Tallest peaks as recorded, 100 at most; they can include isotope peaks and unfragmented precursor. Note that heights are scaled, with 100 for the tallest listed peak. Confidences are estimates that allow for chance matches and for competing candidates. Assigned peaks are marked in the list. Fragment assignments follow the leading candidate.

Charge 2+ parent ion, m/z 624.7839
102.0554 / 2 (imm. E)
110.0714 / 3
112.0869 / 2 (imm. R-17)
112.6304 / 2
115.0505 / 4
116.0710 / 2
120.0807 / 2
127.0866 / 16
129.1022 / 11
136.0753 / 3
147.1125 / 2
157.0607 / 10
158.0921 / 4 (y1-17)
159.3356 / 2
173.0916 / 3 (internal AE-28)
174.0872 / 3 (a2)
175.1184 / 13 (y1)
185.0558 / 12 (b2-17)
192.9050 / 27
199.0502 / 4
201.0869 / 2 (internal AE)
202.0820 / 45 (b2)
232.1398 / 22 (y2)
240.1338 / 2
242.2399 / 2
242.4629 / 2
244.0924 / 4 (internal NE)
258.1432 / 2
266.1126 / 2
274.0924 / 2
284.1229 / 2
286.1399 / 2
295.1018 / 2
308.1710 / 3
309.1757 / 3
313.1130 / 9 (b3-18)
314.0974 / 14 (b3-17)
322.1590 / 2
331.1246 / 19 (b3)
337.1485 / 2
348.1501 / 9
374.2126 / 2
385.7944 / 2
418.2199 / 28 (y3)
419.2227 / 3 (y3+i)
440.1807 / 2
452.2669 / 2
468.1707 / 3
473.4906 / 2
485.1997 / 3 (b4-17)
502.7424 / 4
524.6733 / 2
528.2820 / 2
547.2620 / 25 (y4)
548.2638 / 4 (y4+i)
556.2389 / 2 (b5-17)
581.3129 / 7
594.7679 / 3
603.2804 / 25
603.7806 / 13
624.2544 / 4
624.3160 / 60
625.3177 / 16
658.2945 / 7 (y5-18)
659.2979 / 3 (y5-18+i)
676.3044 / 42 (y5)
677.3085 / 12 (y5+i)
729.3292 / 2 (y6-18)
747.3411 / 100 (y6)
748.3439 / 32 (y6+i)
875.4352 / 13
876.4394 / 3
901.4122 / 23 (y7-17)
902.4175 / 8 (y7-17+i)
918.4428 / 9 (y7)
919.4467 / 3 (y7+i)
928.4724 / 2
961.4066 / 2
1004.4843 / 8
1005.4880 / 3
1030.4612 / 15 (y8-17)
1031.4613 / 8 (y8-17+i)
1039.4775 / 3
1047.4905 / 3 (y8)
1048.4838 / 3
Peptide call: SNEK[Carbamyl]AEEWGR
Assignment confidence: high
Modifications: carbamylation on K4 | Chemical formula: C51H77N17O20 | Share of listed intensity explained: 61% | Bond coverage: 8 of 9 | Protein match: Serum amyloid A-4 protein (SAA4, P35542)

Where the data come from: The sample was obtained from Homo sapiens. The proteins had been digested by trypsin. MS/MS fragmentation: HCD.